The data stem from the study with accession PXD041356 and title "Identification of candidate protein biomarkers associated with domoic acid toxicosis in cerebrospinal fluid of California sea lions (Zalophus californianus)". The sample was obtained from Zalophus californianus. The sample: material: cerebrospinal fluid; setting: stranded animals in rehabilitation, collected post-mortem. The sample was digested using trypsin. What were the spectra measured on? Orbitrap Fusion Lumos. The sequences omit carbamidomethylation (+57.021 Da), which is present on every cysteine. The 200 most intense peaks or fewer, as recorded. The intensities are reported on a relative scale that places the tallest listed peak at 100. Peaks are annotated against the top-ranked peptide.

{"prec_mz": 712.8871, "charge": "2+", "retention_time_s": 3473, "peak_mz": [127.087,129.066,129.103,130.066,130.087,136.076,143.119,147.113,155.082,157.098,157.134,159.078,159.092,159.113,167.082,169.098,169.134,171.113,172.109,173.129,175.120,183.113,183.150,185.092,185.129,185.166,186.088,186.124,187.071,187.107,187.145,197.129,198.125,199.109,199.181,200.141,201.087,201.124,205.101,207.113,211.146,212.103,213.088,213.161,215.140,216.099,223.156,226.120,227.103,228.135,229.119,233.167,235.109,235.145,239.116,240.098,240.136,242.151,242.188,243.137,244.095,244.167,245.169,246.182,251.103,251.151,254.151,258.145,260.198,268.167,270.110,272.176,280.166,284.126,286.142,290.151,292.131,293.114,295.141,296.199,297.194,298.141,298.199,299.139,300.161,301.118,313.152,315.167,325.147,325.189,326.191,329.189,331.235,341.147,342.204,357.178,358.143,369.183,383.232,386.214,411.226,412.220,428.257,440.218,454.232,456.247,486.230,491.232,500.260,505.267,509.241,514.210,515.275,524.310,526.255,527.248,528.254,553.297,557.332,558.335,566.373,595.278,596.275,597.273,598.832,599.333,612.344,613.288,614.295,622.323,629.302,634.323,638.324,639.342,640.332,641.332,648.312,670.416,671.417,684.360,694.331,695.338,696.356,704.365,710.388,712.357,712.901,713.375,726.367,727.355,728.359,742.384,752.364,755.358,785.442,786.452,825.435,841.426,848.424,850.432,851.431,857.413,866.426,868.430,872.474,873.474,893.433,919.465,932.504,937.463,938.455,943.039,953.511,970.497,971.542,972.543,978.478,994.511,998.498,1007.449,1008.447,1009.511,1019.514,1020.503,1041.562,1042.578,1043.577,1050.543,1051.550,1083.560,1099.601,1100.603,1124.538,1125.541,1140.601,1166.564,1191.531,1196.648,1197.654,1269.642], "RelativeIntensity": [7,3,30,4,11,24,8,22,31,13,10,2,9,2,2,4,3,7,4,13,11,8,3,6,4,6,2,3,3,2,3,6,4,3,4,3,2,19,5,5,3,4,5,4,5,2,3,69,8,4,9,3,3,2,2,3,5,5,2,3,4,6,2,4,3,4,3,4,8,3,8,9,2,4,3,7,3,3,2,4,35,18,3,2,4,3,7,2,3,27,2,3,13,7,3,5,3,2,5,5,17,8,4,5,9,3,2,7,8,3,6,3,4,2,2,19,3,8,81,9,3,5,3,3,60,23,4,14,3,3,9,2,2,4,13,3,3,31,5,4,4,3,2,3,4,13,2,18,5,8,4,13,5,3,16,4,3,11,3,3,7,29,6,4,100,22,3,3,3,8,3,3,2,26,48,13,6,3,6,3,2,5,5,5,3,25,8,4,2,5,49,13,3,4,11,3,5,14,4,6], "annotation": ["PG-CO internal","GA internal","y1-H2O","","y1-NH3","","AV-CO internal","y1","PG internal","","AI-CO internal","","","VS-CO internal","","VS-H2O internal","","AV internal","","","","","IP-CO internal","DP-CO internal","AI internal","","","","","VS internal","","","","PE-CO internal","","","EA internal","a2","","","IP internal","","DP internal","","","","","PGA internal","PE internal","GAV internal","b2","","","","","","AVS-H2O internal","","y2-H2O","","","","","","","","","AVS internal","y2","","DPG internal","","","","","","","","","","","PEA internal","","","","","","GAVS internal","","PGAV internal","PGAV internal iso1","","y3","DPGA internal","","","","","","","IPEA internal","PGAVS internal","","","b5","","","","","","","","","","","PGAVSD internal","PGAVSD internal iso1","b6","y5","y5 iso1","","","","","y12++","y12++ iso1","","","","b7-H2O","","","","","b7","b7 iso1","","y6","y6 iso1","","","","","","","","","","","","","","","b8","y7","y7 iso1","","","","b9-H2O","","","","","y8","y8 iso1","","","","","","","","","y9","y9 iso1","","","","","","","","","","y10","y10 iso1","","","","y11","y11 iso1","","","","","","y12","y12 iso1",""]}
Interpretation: LDPGAVSDIPEAIK (99%)
Modified residues: none; Molecular formula: C63H105N15O22; Matched intensity: 58%; Bond coverage: 11 of 13; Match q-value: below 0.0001; Protein: Phosphatidylinositol 4-kinase alpha (PI4KA, A0A6P9F1T2); Location: 1582-1595; Residues whose order the peaks leave open: L1-D2, P10-E11